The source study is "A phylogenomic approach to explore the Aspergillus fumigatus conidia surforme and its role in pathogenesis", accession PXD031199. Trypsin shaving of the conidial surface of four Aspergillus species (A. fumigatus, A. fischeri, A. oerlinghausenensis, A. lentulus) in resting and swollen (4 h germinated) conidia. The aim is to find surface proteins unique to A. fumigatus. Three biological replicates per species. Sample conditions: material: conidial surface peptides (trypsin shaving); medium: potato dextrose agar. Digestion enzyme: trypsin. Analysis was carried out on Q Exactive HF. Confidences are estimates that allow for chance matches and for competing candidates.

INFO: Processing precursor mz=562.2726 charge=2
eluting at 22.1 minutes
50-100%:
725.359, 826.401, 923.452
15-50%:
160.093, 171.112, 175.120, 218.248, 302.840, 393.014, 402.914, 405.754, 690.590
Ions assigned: y1 +R = 175.120, y6 = 725.359, y7 +T = 826.401, y8 +P = 923.452
Proposed peptide: AEPTSYQATR
Certainty: probable, 90%
Theoretical neutral mass: 1122.5306 Da; Observed mass: 1122.531 Da